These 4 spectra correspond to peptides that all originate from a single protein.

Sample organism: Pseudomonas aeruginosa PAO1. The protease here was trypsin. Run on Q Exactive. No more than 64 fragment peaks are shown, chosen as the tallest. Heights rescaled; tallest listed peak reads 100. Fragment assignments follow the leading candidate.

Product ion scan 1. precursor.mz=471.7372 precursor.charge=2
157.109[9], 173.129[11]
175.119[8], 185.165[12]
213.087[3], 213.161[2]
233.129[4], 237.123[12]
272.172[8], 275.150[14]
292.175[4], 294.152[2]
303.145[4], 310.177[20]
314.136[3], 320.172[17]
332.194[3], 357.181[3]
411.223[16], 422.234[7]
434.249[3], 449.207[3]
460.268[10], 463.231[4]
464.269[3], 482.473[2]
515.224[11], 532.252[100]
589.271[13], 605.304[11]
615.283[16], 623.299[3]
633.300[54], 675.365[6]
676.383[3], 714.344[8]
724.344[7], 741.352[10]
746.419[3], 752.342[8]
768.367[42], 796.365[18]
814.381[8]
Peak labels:
| m/z | ion |
|---|---|
| 310.177 | y2 |
| 411.223 | y3 |
| 623.299 | y5 |
| 320.172 | b2 |
| 532.252 | b4 |
| 633.300 | b5 |
| 796.365 | b6 |
| 303.145 | b2-NH3 |
| 515.224 | b4-NH3 |
| 615.283 | b5-H2O |
| 292.175 | a2 |
| 605.304 | a5 |
| 768.367 | a6 |
| 213.087 | internal PD |
| 314.136 | internal PDT |
Sequence: RYPDTYK 98%

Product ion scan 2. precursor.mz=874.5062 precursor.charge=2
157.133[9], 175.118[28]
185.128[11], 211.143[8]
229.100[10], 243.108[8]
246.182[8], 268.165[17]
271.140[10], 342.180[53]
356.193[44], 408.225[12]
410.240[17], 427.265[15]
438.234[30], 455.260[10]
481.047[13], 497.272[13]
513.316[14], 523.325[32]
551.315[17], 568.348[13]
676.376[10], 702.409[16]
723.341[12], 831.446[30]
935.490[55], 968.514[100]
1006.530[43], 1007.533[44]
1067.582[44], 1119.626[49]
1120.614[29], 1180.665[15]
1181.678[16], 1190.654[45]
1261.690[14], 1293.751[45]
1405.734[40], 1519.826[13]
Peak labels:
| m/z | ion |
|---|---|
| 246.182 | y2 |
| 702.409 | y6 |
| 968.514 | y8 |
| 1067.582 | y9 |
| 1180.665 | y10 |
| 1293.751 | y11 |
| 185.128 | b2 |
| 356.193 | b4 |
| 455.260 | b5 |
| 568.348 | b6 |
| 438.234 | b5-NH3 |
| 551.315 | b6-NH3 |
| 157.133 | a2 |
| 427.265 | a5 |
| 243.108 | internal AGN |
| 271.140 | internal GNV |
| 1181.678 | y10 M+1 |
Sequence: LAGNVLLVHETLNQVK 99%
Probably co-isolated: MPLGSAALAGTTYPIQR (2+, m/z 873.96): y1 175.118, b2 229.100, y4 513.316, y5 676.376, y8 935.490, y9 1006.530, y11 1190.654, y12 1261.690, y14 1405.734

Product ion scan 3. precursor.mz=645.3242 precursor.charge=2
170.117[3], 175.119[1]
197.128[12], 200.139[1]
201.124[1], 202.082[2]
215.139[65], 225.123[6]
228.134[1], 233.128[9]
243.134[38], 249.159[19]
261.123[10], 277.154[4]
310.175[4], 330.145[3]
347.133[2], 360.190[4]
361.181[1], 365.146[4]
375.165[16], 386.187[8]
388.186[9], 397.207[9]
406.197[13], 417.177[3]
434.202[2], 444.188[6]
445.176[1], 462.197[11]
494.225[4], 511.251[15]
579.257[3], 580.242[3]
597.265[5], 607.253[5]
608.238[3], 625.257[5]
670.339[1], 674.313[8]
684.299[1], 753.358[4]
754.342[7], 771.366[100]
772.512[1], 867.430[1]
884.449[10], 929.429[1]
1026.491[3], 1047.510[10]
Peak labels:
| m/z | ion |
|---|---|
| 310.175 | y2 |
| 397.207 | y3 |
| 511.251 | y4 |
| 674.313 | y5 |
| 771.366 | y6 |
| 386.187 | y6^2 |
| 884.449 | y7 |
| 1047.510 | y8 |
| 243.134 | b2 |
| 406.197 | b3 |
| 494.225 | y4-NH3 |
| 753.358 | y6-H2O |
| 754.342 | y6-NH3 |
| 867.430 | y7-NH3 |
| 225.123 | b2-H2O |
| 388.186 | b3-H2O |
| 215.139 | a2 |
| 202.082 | internal NS |
| 233.128 | internal PY-CO |
| 249.159 | internal IY-CO |
| 261.123 | internal PY |
| 277.154 | internal IY |
| 347.133 | internal YNS-H2O |
| 365.146 | internal YNS |
| 375.165 | internal PYN |
| 462.197 | internal PYNS |
| 625.257 | internal PYNSY |
Sequence: EIYIPYNSYK 99%

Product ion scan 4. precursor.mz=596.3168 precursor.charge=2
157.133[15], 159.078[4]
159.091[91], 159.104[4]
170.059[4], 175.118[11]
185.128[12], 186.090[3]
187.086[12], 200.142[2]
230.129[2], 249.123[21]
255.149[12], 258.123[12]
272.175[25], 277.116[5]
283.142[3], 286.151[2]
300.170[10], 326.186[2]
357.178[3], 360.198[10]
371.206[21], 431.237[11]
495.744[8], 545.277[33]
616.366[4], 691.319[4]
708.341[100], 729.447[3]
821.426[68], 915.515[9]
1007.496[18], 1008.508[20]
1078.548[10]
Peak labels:
| m/z | ion |
|---|---|
| 175.118 | y1 |
| 360.198 | y3 |
| 431.237 | y4 |
| 545.277 | y5 |
| 708.341 | y6 |
| 821.426 | y7 |
| 1007.496 | y8 |
| 1078.548 | y9 |
| 185.128 | b2 |
| 371.206 | b3 |
| 286.151 | y2-NH3 |
| 691.319 | y6-NH3 |
| 495.744 | y8-NH3^2 |
| 157.133 | a2 |
| 230.129 | internal AW-CO |
| 258.123 | internal AW |
| 272.175 | internal WL-CO |
| 300.170 | internal WL |
| 159.091 | Imm-W |
| 1008.508 | y8 M+1 |
Sequence: LAWLYNAGQR 99%

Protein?
Uncharacterized protein PA3922 (PA3922, Q9HX91).

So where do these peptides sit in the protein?
RYPDTYK (108-114), LAGNVLLVHETLNQVK (236-251), LAWLYNAGQR (255-264), EIYIPYNSYK (309-318).

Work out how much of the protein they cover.
9% of the protein: 43 of 455 residues.